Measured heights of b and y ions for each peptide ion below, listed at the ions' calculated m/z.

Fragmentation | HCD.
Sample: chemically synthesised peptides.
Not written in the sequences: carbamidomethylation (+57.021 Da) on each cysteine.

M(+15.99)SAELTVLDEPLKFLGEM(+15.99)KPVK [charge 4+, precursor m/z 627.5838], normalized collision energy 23
1) (823.945) 999 [y_14 2+]
2) (880.487) 658 [y_15 2+]
3) (701.910) 533 [y_12 2+]
4) (587.327) 468 [y_15 3+]
5) (758.420) 413 [y_20 3+]
6) (620.350) 378 [y_16 3+]
7) (766.431) 316 [y_13 2+]
8) (235.075) 314 [b_2]
9) (654.032) 312 [y_17 3+]
10) (787.431) 280 [y_21 3+]
11) (734.741) 278 [y_19 3+]
12) (748.355) 268 [b_7]
13) (691.727) 259 [y_18 3+]
14) (804.428) 171 [y_7]
15) (511.290) 163 [y_13 3+]
16) (649.286) 155 [b_6]
17) (930.021) 123 [y_16 2+]
18) (309.686) 117 [y_5 2+]
19) (549.632) 108 [y_14 3+]
20) (435.154) 102 [b_4]
21) (147.113) 98 [y_1]
22) (548.238) 92 [b_5]
23) (306.112) 91 [b_3]
24) (795.908) 89 [b_14 2+]
25) (861.439) 88 [b_8]
26) (747.407) 84 [y_6]
27) (976.466) 77 [b_9]
28) (980.545) 75 [y_17 2+]

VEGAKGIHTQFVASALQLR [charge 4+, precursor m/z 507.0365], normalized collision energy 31
1) (416.262) 999 [y_3]
2) (584.809) 901 [b_11 2+]
3) (529.346) 680 [y_4]
4) (511.275) 452 [b_10 2+]
5) (634.343) 439 [b_12 2+]
6) (687.415) 362 [y_6]
7) (288.203) 320 [y_2]
8) (669.862) 315 [b_13 2+]
9) (600.383) 275 [y_5]
10) (758.452) 237 [y_7]
11) (175.119) 234 [y_1]
12) (229.118) 204 [b_2]
13) (713.378) 172 [b_14 2+]
14) (265.176) 140 [y_4 2+]
15) (485.272) 90 [b_5]
16) (286.140) 57 [b_3]
17) (748.896) 55 [b_15 2+]
18) (893.484) 51 [b_9]
19) (792.436) 47 [b_8]
20) (542.293) 44 [b_6]
21) (357.177) 44 [b_4]

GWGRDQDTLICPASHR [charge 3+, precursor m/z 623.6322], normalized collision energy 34
1) (567.300) 999 [y_5]
2) (727.330) 560 [y_6]
3) (1029.475) 353 [b_9]
4) (840.414) 275 [y_7]
5) (175.119) 268 [y_1]
6) (916.391) 209 [b_8]
7) (815.343) 175 [b_7]
8) (1142.559) 136 [b_10]
9) (284.154) 127 [y_5 2+]
10) (470.247) 111 [y_4]
11) (364.169) 93 [y_6 2+]
12) (813.394) 73 [y_14 2+]
13) (399.210) 69 [y_3]
14) (572.258) 62 [b_5]
15) (953.499) 54 [y_8]
16) (458.699) 46 [b_8 2+]
17) (244.108) 40 [b_2]
18) (700.316) 33 [b_6]
19) (700.325) 33 [b_12 2+]
20) (515.241) 30 [b_9 2+]
21) (457.231) 28 [b_4]
22) (229.119) 24 [b_4 2+]

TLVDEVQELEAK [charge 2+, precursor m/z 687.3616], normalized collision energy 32
1) (215.139) 999 [b_2]
2) (1060.516) 786 [y_9]
3) (1159.584) 667 [y_10]
4) (147.113) 289 [y_1]
5) (816.446) 273 [y_7]
6) (945.489) 232 [y_8]
7) (460.277) 193 [y_4]
8) (218.150) 154 [y_2]
9) (314.207) 145 [b_3]
10) (589.319) 138 [y_5]
11) (717.378) 137 [y_6]

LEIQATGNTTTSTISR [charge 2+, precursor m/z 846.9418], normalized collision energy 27
1) (1138.570) 999 [y_11]
2) (1209.607) 920 [y_12]
3) (1037.522) 799 [y_10]
4) (243.134) 654 [b_2]
5) (1337.666) 338 [y_13]
6) (765.410) 209 [y_7]
7) (866.458) 204 [y_8]
8) (725.878) 189 [y_14 2+]
9) (980.501) 189 [y_9]
10) (356.218) 178 [b_3]
11) (262.151) 172 [y_2]
12) (664.362) 149 [y_6]
13) (669.336) 145 [y_13 2+]
14) (555.314) 141 [b_5]
15) (563.315) 128 [y_5]
16) (484.277) 122 [b_4]
17) (1450.750) 78 [y_14]
18) (476.283) 64 [y_4]
19) (375.235) 62 [y_3]
20) (656.361) 56 [b_6]
21) (175.119) 43 [y_1]
22) (605.307) 37 [y_12 2+]
23) (713.383) 26 [b_7]
24) (928.473) 24 [b_9]
25) (827.426) 22 [b_8]
26) (569.789) 8 [y_11 2+]

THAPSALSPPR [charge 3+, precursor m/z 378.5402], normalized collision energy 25
1) (456.257) 999 [y_4]
2) (369.224) 692 [y_3]
3) (565.273) 635 [b_6]
4) (310.151) 304 [b_3]
5) (272.172) 176 [y_2]
6) (185.116) 173 [y_3 2+]
7) (239.114) 161 [b_2]
8) (678.357) 151 [b_7]
9) (175.119) 128 [y_1]
10) (569.341) 124 [y_5]
11) (228.632) 98 [y_4 2+]
12) (494.236) 84 [b_5]
13) (383.198) 40 [b_8 2+]
14) (640.378) 15 [y_6]
15) (339.682) 15 [b_7 2+]
16) (285.174) 13 [y_5 2+]
17) (283.140) 9 [b_6 2+]
18) (765.389) 8 [b_8]
19) (247.622) 5 [b_5 2+]
20) (727.410) 3 [y_7]
21) (320.692) 3 [y_6 2+]
22) (407.204) 3 [b_4]
23) (480.251) 2 [b_10 2+]

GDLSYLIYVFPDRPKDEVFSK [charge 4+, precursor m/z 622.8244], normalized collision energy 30
1) (659.344) 999 [y_11 2+]
2) (863.944) 861 [y_14 2+]
3) (732.878) 841 [y_12 2+]
4) (782.412) 787 [y_13 2+]
5) (920.486) 262 [y_15 2+]
6) (649.319) 237 [b_6]
7) (762.403) 187 [b_7]
8) (536.235) 168 [b_5]
9) (977.028) 107 [y_16 2+]
10) (234.145) 103 [y_2]
11) (925.467) 95 [b_8]
12) (147.113) 92 [y_1]
13) (439.898) 89 [y_11 3+]
14) (488.921) 76 [y_12 3+]
15) (381.213) 65 [y_3]
16) (286.140) 61 [b_3]

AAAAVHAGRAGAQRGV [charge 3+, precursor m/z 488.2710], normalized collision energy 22
1) (540.294) 999 [y_11 2+]
2) (660.866) 610 [y_14 2+]
3) (589.829) 513 [y_12 2+]
4) (625.347) 348 [y_13 2+]
5) (471.765) 323 [y_10 2+]
6) (285.156) 234 [b_4]
7) (143.081) 195 [b_2]
8) (214.119) 190 [b_3]
9) (436.246) 131 [y_9 2+]
10) (384.224) 116 [b_5]
11) (521.283) 69 [b_6]
12) (696.384) 61 [y_15 2+]
13) (403.225) 33 [b_9 2+]
14) (592.320) 30 [b_7]
15) (438.744) 24 [b_10 2+]
16) (467.254) 13 [b_11 2+]
17) (587.326) 13 [y_6]
18) (502.773) 13 [b_12 2+]
19) (459.267) 12 [y_4]
20) (658.363) 11 [y_7]
21) (530.305) 8 [y_5]
22) (407.736) 7 [y_8 2+]

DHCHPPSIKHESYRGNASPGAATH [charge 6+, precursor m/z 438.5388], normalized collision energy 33
1) (156.077) 999 [y_1]
2) (257.124) 323 [y_2]
3) (253.093) 298 [b_2]
4) (328.162) 288 [y_3]
5) (456.220) 262 [y_5]
6) (413.124) 190 [b_3]
7) (277.140) 160 [y_6 2+]
8) (399.199) 153 [y_4]
9) (550.183) 145 [b_4]
10) (639.292) 100 [b_16 3+]
11) (200.103) 70 [y_4 2+]
12) (662.971) 70 [b_17 3+]
13) (275.595) 54 [b_4 2+]
14) (691.982) 45 [b_18 3+]
15) (553.273) 40 [y_6]
16) (164.584) 30 [y_3 2+]
17) (640.305) 29 [y_7]
18) (601.278) 23 [b_15 3+]
19) (601.289) 23 [y_12 2+]
20) (446.872) 23 [b_11 3+]
21) (536.753) 22 [b_9 2+]
22) (416.164) 18 [b_7 2+]
23) (403.858) 16 [b_10 3+]
24) (473.220) 15 [y_14 3+]
25) (324.121) 14 [b_5 2+]
26) (129.066) 11 [y_2 2+]
27) (958.434) 10 [b_16 2+]
28) (944.404) 10 [b_8]
29) (1072.499) 9 [b_9]
30) (605.283) 7 [b_10 2+]
31) (475.882) 6 [b_12 3+]
32) (372.648) 3 [b_6 2+]

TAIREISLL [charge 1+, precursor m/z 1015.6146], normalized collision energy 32
1) (442.277) 999 [b_4]
2) (884.520) 991 [b_8]
3) (571.320) 647 [b_5]
4) (771.436) 428 [b_7]
5) (684.404) 309 [b_6]
6) (286.176) 247 [b_3]
7) (730.446) 197 [y_6]
8) (914.567) 182 [y_8]
9) (173.092) 126 [b_2]

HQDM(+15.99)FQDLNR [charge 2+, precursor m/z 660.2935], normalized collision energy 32
1) (266.125) 999 [b_2]
2) (402.246) 815 [y_3]
3) (1054.462) 630 [y_8]
4) (1182.521) 369 [y_9]
5) (175.119) 326 [y_1]
6) (792.400) 296 [y_6]
7) (381.152) 268 [b_3]
8) (645.331) 248 [y_5]
9) (517.273) 220 [y_4]
10) (939.435) 218 [y_7]
11) (918.341) 164 [b_7]
12) (289.162) 126 [y_2]
13) (528.187) 92 [b_4]
14) (591.764) 88 [y_9 2+]
15) (675.255) 71 [b_5]
16) (459.674) 29 [b_7 2+]

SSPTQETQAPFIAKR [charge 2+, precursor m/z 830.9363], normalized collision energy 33
1) (731.456) 999 [y_6]
2) (743.904) 877 [y_13 2+]
3) (1031.600) 853 [y_9]
4) (802.493) 589 [y_7]
5) (1160.642) 578 [y_10]
6) (930.552) 453 [y_8]
7) (374.251) 294 [y_3]
8) (175.119) 264 [y_1]
9) (1288.701) 191 [y_11]
10) (1389.749) 148 [y_12]
11) (644.854) 116 [y_11 2+]
12) (303.214) 103 [y_2]
13) (787.420) 92 [y_14 2+]
14) (695.378) 83 [y_12 2+]
15) (487.335) 65 [y_4]
16) (630.273) 63 [b_6]
17) (1486.801) 39 [y_13]
18) (634.404) 36 [y_5]
19) (501.230) 34 [b_5]
20) (373.172) 31 [b_4]
21) (175.071) 23 [b_2]
22) (580.825) 15 [y_10 2+]
23) (516.303) 9 [y_9 2+]
24) (859.379) 8 [b_8]

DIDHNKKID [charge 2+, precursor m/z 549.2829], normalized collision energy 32
1) (482.764) 999 [b_8 2+]
2) (426.222) 890 [b_7 2+]
3) (377.714) 527 [y_6 2+]
4) (851.437) 485 [b_7]
5) (435.227) 445 [y_7 2+]
6) (247.129) 433 [y_2]
7) (723.342) 343 [b_6]
8) (869.448) 311 [y_7]
9) (491.769) 304 [y_8 2+]
10) (229.118) 223 [b_2]
11) (481.204) 192 [b_4]
12) (375.224) 182 [y_3]
13) (595.247) 174 [b_5]
14) (617.362) 139 [y_5]
15) (754.421) 124 [y_6]
16) (344.145) 118 [b_3]

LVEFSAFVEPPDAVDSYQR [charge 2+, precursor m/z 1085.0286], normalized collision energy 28
1) (1147.538) 999 [y_10]
2) (1276.580) 380 [y_11]
3) (1375.649) 202 [y_12]
4) (1522.717) 144 [y_13]
5) (794.408) 133 [b_7]
6) (647.340) 125 [b_6]
7) (553.273) 114 [y_4]
8) (342.202) 80 [b_3]
9) (838.405) 80 [y_7]
10) (213.160) 71 [b_2]
11) (893.477) 61 [b_8]
12) (574.273) 55 [y_10 2+]
13) (1593.754) 54 [y_14]
14) (1022.519) 54 [b_9]
15) (489.271) 51 [b_4]
16) (1050.485) 46 [y_9]
17) (668.300) 46 [y_5]
18) (1680.786) 40 [y_15]
19) (953.432) 35 [y_8]
20) (576.303) 24 [b_5]
21) (466.241) 17 [y_3]
22) (175.119) 17 [y_1]
23) (303.178) 12 [y_2]